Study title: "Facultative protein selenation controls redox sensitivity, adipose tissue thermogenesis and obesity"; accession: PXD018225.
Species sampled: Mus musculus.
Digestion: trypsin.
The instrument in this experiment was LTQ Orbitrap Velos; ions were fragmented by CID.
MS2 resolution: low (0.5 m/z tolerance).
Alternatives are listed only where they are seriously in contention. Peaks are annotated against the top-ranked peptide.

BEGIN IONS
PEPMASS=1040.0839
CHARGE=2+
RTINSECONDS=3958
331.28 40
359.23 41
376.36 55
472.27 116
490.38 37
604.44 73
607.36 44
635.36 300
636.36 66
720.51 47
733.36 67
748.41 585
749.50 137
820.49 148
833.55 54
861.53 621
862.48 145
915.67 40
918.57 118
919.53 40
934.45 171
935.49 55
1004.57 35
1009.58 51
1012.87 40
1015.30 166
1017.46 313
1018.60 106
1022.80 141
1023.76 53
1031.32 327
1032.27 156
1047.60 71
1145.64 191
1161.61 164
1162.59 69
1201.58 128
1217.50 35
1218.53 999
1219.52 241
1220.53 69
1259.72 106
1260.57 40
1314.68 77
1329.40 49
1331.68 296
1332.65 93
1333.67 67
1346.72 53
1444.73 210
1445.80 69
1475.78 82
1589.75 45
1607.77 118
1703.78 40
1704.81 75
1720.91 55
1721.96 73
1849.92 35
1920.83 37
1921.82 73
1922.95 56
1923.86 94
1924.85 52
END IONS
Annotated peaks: 331.28 (a1), 376.36 (y1), 472.27 (b2), 490.38 (y2), 604.44 (y3), 607.36 (a3), 635.36 (b3), 636.36 (b3 iso1), 720.51 (a4), 733.36 (y4), 748.41 (b4), 749.50 (b4 iso1), 820.49 (y5), 833.55 (a5), 861.53 (b5), 862.48 (b5 iso1), 918.57 (b6), 919.53 (b6 iso1), 934.45 (y6), 935.49 (y6 iso1), 1004.57 (a7), 1031.32 (precursor-H2O++), 1047.60 (y7), 1145.64 (b8), 1161.61 (y8), 1162.59 (y8 iso1), 1201.58 (y9-NH3), 1218.53 (y9), 1219.52 (y9 iso1), 1259.72 (b9), 1260.57 (b9 iso1), 1314.68 (y10-NH3), 1331.68 (y10), 1332.65 (y10 iso1), 1346.72 (b10), 1444.73 (y11), 1445.80 (y11 iso1), 1475.78 (b11), 1607.77 (y12), 1703.78 (b13), 1720.91 (y13), 1721.96 (y13 iso1)
First choice: [TMT6plex]-ELYLIGNLNSENNK[TMT6plex]
Match confidence: 99%
Calculated monoisotopic mass: 2078.1414 Da
Mass error: +5.7 ppm
Share of listed intensity explained: 78%
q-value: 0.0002
From protein: Volume-regulated anion channel subunit LRRC8D (Lrrc8d, Q8BGR2)
Position in protein: 565-578
Protein's organism: Mus musculus
Observed mass: 2078.153 Da